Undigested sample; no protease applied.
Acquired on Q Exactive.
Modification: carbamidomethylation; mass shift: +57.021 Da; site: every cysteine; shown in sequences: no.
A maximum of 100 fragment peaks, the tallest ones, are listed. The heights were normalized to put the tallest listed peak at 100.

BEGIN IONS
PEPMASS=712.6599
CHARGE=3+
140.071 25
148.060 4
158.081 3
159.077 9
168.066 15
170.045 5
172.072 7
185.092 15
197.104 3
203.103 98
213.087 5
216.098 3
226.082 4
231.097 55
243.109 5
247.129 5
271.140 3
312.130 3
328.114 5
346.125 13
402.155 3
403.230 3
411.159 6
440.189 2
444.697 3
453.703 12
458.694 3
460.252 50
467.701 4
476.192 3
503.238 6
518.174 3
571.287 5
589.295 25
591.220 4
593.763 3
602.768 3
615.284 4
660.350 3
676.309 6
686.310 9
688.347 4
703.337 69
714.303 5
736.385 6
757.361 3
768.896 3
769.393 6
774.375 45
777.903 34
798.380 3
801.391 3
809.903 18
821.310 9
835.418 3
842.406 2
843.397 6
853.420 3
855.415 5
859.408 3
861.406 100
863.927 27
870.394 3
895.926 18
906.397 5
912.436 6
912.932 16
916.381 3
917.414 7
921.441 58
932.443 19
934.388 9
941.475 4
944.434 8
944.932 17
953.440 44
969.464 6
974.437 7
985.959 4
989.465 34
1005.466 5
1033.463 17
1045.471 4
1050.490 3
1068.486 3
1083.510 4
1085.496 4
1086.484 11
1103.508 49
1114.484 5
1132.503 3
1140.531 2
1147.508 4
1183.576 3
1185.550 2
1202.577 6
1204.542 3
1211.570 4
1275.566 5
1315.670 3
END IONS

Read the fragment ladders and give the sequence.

Taking the precursor at m/z 712.6599 with its charge of 3+, we get a neutral mass of 2134.958 Da.

With water plus a proton (19.018) as the starting point, the y ladder from the C-terminus reads:
y1 148.060: +129.042 = E
y2 247.129: +99.069 = V
y3 403.230: +156.101 = R
y4 460.252: +57.022 = G
y5 589.295: +129.043 = E
y6 703.337: +114.042 = N
y7 774.375: +71.038 = A
y8 861.406: +87.031 = S
y9 932.443: +71.037 = A
y10 989.465: +57.022 = G
y11 1103.508: +114.043 = N
y12 1202.577: +99.069 = V
y13 1315.670: +113.093 = L/I
From the last y ion to the intact peptide (MH+): 820.30 = an unresolved gap

b series, N-terminal end first, starting from the mass of a proton (1.007):
b2 231.097: +230.090 = a gap that fits E + T, or M + V (order open)
b3 346.125: +115.028 = D
b5 518.174: +172.049 = a gap that fits D + G (order open)
b7 821.310: +303.136 = a gap that fits M(+15.99) + R (order open)
b8 934.388: +113.078 = L/I
b9 1033.463: +99.075 = V
b10 1147.508: +114.045 = N
b 1275.566: +128.058 = a gap that fits Q, or A + G (order open)

From these steps alone: {230.090}D{172.049}{303.136}LVNGASANEGRVE. L is written for L/I.

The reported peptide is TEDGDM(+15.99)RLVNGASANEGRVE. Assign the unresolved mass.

230.090 = TE (calculated 230.090)
172.049 = GD (calculated 172.048)
303.136 = M(+15.99)R (calculated 303.137)
Its calculated mass is 2134.955 Da, and the precursor gives 2134.958.

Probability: 0.99
Annotation: 148.06: y1, 247.13: y2, 403.23: y3, 460.25: y4, 589.30: y5, 703.34: y6, 774.38: y7, 861.41: y8, 932.44: y9, 989.47: y10, 1103.51: y11, 1202.58: y12, 1315.67: y13, 736.39: y14(2+), 809.90: y15(2+), 895.93: y17(2+), 953.44: y18(2+), 231.10: b2, 346.13: b3, 518.17: b5, 821.31: b7, 411.16: b7(2+), 934.39: b8, 467.70: b8(2+), 1033.46: b9, 1147.51: b10, 602.77: b11(2+), 1275.57: b12, 571.29: y5-H2O, 686.31: y6-NH3, 843.40: y8-H2O, 1085.50: y11-H2O, 1086.48: y11-NH3, 1185.55: y12-NH3, 777.90: y15-CH4SO(2+), 801.39: y15-NH3(2+), 863.93: y17-CH4SO(2+), 921.44: y18-CH4SO(2+), 944.43: y18-H2O(2+), 944.93: y18-NH3(2+), 213.09: b2-H2O, 328.11: b3-H2O, 402.16: b7-H2O(2+), 870.39: b8-CH4SO, 916.38: b8-H2O, 458.69: b8-H2O(2+), 969.46: b9-CH4SO, 1083.51: b10-CH4SO, 1140.53: b11-CH4SO, 593.76: b11-H2O(2+), 1211.57: b12-CH4SO, 985.96: b19-H2O(2+), 203.10: a2, 906.40: a8, 1005.47: a9, 1068.49: p(2+), 159.08: internal-AS, 172.07: internal-NG, 216.10: internal-GAS, 243.11: internal-NGA, 271.14: internal-VNG, 476.19: internal-GDM(+15.99)R